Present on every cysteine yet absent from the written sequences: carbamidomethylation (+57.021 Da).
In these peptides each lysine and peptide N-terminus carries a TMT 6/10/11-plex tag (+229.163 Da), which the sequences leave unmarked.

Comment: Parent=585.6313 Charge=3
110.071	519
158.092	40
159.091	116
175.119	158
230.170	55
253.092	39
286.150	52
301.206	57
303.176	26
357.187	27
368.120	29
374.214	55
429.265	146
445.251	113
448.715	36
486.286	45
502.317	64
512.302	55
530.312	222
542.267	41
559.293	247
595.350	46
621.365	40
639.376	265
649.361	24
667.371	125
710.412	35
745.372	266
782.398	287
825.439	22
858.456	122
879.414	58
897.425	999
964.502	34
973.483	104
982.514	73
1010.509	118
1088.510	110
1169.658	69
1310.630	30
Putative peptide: AQTHDDLWNAAQR (prob. 99%)
Modified residues: only the fixed ones | Chemical formula: C72[13C]4H116N23[15N]O24 | Calculated mass: 1753.8699 Da | Error: +1.2 ppm | Intensity explained: 93% | Bonds covered: 12 of 12 | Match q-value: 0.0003 | Protein: Deoxyribodipyrimidine photo-lyase (NEMVEDRAFT_v1g163561, A7RWM4) | Position in protein: 272-284 | Organism: Nematostella vectensis
Annotation: [(897.43, "b6"), (110.07, "immonium H"), (782.40, "b5"), (745.37, "y6"), (639.38, "a4"), (559.29, "y5"), (530.31, "b3"), (175.12, "y1"), (429.27, "b2"), (667.37, "b4"), (858.46, "y7"), (1010.51, "b7"), (159.09, "immonium W"), (445.25, "y4"), (1088.51, "y9"), (973.48, "y8"), (982.51, "a7"), (502.32, "a3"), (879.41, "b6-H2O"), (301.21, "b1"), (374.21, "y3"), (512.30, "b3-H2O"), (230.17, "tag ion"), (286.15, "y2-NH3"), (542.27, "y5-NH3"), (158.09, "y1-NH3"), (253.09, "internal-HD"), (1310.63, "b9"), (368.12, "internal-HDD"), (357.19, "y3-NH3"), (303.18, "y2"), (649.36, "b4-H2O")]

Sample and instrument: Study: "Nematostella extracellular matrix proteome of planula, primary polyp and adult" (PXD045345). Organism(s): Nematostella vectensis. Recorded for this sample: material: decellularized mesoglea (extracellular matrix). Proteolysis: trypsin. The mass spectrometer used for acquisition was Q Exactive.